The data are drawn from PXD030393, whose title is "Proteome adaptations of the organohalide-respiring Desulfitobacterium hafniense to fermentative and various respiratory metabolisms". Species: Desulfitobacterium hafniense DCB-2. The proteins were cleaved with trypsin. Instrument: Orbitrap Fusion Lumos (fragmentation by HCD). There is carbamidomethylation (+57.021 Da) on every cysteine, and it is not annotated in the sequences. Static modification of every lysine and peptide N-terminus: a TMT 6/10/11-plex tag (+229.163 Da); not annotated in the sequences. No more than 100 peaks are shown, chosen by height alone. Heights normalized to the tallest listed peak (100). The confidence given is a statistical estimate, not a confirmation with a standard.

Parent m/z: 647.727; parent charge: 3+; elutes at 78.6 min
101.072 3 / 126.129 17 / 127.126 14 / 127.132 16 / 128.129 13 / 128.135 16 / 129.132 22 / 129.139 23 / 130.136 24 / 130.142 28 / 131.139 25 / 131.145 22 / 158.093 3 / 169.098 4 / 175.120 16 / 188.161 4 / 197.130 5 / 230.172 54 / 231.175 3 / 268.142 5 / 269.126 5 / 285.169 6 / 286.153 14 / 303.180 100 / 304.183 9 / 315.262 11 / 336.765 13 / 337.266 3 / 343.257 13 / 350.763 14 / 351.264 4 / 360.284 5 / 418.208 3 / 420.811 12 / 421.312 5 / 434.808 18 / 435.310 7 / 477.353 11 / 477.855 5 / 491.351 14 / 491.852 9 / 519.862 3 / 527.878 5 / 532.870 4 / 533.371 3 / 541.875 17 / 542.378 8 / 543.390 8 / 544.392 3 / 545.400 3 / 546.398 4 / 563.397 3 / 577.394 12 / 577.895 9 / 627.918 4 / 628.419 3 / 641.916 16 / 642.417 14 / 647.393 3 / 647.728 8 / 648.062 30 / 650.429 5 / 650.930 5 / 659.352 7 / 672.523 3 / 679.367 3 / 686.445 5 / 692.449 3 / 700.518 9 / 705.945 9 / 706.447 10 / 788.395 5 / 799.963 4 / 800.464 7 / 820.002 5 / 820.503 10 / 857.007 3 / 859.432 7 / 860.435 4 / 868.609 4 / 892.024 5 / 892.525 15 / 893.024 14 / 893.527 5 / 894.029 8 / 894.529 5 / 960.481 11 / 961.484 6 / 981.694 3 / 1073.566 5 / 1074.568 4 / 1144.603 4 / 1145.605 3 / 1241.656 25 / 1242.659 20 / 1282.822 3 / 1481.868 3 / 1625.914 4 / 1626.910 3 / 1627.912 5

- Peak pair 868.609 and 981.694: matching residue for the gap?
  Subtraction gives 113.085, which matches the residue mass of leucine or isoleucine (L/I) (113.084).

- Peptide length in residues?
  The peptide has 13 residues.

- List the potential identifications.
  {"LKPALTAEQLDQR": 0.99}

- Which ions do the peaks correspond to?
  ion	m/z
immonium Q	101.072
reporter	126.129
reporter	127.126
reporter	127.132
reporter	128.129
reporter	128.135
reporter	129.132
reporter	129.139
reporter	130.136
reporter	130.142
reporter	131.139
reporter	131.145
y1-NH3	158.093
int(PA)	169.098
y1	175.120
intact tag	230.172
intact tag M+1	231.175
y2-H2O	285.169
y2-NH3	286.153
y2	303.180
y2 M+1	304.183
a1	315.262
b1	343.257
b2^2+	350.763
b2^2+ M+1	351.264
y3	418.208
b4^2+	434.808
b4^2+ M+1	435.310
b5^2+	491.351
b5^2+ M+1	491.852
b6-H2O^2+	532.870
b6-H2O^2+ M+1	533.371
b6^2+	541.875
b6^2+ M+1	542.378
b7^2+	577.394
b7^2+ M+1	577.895
b8^2+	641.916
b8^2+ M+1	642.417
precursor^3+	647.728
y5	659.352
a2	672.523
b2	700.518
b9^2+	705.945
b9^2+ M+1	706.447
y6	788.395
y12^2+	799.963
y12^2+ M+1	800.464
b11^2+	820.002
b11^2+ M+1	820.503
y7	859.432
y7 M+1	860.435
b4	868.609
y8	960.481
y8 M+1	961.484
b5	981.694
y9	1073.566
y9 M+1	1074.568
y10	1144.603
y10 M+1	1145.605
y11	1241.656
y11 M+1	1242.659
b8	1282.822

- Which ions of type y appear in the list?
  y1, y2, y3, y5, y6, y7, y8, y9, y10, y11 and y12.

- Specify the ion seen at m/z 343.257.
  Peak m/z 343.257 -> b1: the first residue (L), charge 1+.